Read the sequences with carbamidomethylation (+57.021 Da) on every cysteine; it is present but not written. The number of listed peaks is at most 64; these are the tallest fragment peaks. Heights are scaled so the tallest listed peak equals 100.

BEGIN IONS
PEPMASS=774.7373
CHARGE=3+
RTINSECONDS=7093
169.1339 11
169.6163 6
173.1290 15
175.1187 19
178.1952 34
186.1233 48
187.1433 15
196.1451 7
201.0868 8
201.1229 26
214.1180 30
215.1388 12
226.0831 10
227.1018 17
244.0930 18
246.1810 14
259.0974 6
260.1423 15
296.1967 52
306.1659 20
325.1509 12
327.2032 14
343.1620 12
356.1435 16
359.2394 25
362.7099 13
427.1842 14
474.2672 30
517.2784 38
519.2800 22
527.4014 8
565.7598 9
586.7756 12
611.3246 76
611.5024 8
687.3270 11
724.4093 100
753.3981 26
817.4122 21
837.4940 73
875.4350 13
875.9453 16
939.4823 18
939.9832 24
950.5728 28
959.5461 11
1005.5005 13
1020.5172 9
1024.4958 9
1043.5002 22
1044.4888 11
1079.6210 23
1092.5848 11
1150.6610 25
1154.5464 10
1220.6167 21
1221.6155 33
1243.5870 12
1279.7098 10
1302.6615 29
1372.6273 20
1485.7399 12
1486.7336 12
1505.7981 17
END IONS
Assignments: 175.1187 (y1 +R), 359.2394 (y3 +AL), 474.2672 (y4 +D), 611.3246 (y5 +H), 306.1659 (y5(2+)), 724.4093 (y6 +L), 362.7099 (y6(2+)), 837.4940 (y7 +I), 950.5728 (y8 +L), 1079.6210 (y9 +E), 1150.6610 (y10 +A), 1279.7098 (y11 +E), 1505.7981 (y13 +PE), 753.3981 (y13(2+)), 875.4350 (y15(2+) +DE), 939.4823 (y16(2+) +K), 201.1229 (b2 +LS), 817.4122 (b7), 1043.5002 (b9 +PE), 586.7756 (b10(2+) +E), 1243.5870 (b11 +A), 1372.6273 (b12 +E), 296.1967 (b3-H2O), 1154.5464 (b10-H2O), 173.1290 (a2), 201.0868 (int. EA), 227.1018 (int. EP), 260.1423 (int. MK), 356.1435 (int. EPE), 427.1842 (int. PEEA), 939.9832 (y16(2+) iso1)
Match: LSIMKDEPEEAELILHDALR
How sure: near certain
Next best: none
Elemental formula: C101H168N26O34S
Error: -1.6 ppm
Matched intensity: 60%
Backbone bonds with an ion: 14 of 19
Protein: Tetratricopeptide repeat protein 19, mitochondrial (TTC19, Q6DKK2)

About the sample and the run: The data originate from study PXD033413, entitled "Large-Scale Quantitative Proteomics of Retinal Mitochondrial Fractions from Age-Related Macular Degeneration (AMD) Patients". Sample origin: Homo sapiens. Proteolytic enzyme: trypsin. Instrument used: Orbitrap Fusion Lumos.